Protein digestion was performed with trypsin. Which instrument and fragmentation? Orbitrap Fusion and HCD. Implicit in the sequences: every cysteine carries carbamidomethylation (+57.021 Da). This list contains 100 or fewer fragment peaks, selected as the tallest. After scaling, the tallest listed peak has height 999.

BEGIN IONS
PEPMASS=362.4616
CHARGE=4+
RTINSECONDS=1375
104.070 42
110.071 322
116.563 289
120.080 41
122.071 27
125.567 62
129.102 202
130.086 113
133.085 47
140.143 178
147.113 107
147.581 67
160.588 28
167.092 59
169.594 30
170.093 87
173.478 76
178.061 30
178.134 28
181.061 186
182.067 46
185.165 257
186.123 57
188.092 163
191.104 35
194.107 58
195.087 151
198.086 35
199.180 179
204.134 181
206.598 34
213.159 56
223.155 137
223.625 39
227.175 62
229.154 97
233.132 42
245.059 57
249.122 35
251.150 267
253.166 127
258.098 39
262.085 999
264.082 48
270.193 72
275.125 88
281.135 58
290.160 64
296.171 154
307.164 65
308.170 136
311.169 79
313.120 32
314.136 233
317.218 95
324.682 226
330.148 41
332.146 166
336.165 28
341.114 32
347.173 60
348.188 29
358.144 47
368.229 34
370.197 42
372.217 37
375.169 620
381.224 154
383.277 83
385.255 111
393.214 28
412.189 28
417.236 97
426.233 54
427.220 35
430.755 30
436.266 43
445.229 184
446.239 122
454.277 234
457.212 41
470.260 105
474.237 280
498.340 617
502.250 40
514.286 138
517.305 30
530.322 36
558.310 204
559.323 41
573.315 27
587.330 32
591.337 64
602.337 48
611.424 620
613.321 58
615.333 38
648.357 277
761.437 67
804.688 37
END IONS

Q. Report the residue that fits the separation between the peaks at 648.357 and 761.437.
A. The gap is 113.080, which matches leucine or isoleucine (L/I), residue mass 113.084.

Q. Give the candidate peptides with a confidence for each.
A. {"NM(+15.99)IVIVLGHHLGK": "99%"}

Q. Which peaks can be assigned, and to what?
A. 262.09 b2, 375.17 b3, 110.07 H immonium, 474.24 b4, 648.36 y6, 454.28 y4, 324.68 y6(2+), 129.10 y1-H2O, 445.23 internal LGHH, 204.13 y2, 332.15 internal GHH, 296.17 y5(2+), 381.22 y7(2+), 308.17 internal LGH, 446.24 a4, 130.09 y1-NH3, 147.11 y1, 317.22 y3, 311.17 b3-CH4SO, 761.44 y7, 591.34 y5, 347.17 a3, 245.06 b2-NH3, 186.12 y2-H2O, 358.14 b3-NH3, 436.27 y4-H2O, 457.21 b4-NH3, 198.09 b2-CH4SO, 430.76 y8(2+)